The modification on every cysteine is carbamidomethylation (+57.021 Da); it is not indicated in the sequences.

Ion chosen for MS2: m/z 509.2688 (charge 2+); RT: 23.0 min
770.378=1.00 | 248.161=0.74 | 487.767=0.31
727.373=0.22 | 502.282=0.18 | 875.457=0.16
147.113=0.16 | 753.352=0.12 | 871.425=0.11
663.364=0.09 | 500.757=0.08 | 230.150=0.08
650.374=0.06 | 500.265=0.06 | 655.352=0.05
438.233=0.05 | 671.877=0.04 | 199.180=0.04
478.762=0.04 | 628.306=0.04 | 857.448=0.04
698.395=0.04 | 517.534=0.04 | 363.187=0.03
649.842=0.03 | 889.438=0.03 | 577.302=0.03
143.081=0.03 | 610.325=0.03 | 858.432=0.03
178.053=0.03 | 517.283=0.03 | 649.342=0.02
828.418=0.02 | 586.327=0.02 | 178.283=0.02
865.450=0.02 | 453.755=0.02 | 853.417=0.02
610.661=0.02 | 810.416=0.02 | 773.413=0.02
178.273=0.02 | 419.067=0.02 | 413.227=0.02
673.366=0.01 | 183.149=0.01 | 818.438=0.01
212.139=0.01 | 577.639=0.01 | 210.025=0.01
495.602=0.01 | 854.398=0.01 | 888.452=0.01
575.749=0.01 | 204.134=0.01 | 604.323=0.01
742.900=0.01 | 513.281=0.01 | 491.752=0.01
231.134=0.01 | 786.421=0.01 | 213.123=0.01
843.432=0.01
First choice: [+43.0058]-VGGRLEDTK (0.90)
Formula: C41H72N14O16 | Theoretical neutral mass: 1016.5251 Da | Error: -2.0 ppm | Cleavages seen: 6 of 8 | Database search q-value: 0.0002 | Measured neutral mass: 1016.523 Da | Residues the ladder does not order: G3-R4, L5-E6
Peak labels:
- 147.113: y1 +K
- 248.161: y2 +T
- 363.187: y3 +D
- 818.438: y7
- 875.457: y8 +G
- 438.233: y8^2+
- 143.081: b1 +[+43.0058]-V
- 413.227: b4 +GGR
- 655.352: b6 +LE
- 770.378: b7 +D
- 871.425: b8 +T
- 230.150: y2-18
- 231.134: y2-17
- 857.448: y8-18
- 858.432: y8-17
- 753.352: b7-17
- 853.417: b8-18
- 854.398: b8-17
- 843.432: a8
- 500.265: parent-18^2+
- 500.757: parent-17^2+

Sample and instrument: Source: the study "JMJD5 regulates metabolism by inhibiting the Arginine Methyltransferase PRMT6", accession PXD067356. Species listed for the study: Homo sapiens and Mus musculus. The sample: genotype: JMJD5 wild type. Cleavage enzyme: trypsin. Spectra from Orbitrap Fusion Lumos, fragmentation method HCD.